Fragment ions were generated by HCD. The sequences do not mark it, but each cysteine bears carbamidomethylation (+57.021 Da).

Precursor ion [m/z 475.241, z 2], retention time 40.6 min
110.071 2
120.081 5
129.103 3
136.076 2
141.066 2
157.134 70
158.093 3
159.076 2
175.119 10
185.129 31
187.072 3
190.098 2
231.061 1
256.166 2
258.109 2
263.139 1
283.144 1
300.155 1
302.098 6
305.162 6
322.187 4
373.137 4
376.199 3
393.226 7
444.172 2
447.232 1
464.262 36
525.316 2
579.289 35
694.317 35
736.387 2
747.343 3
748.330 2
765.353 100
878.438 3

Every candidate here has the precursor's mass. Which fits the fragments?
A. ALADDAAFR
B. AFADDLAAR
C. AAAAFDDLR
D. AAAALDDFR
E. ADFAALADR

The answer is A, ALADDAAFR.

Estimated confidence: very strong, 99%
Peaks accounted for: 175.119 y1, 322.187 y2, 393.226 y3, 464.262 y4, 579.289 y5, 694.317 y6, 765.353 y7, 878.438 y8, 185.129 b2, 256.166 b3, 158.093 y1-NH3, 305.162 y2-NH3, 376.199 y3-NH3, 447.232 y4-NH3, 747.343 y7-H2O, 748.330 y7-NH3, 157.134 a2, 159.076 internal AD-CO, 187.072 internal AD, 231.061 internal DD, 258.109 internal DAA, 300.155 internal LAD, 302.098 internal ADD, 373.137 internal ADDA, 120.081 Imm-F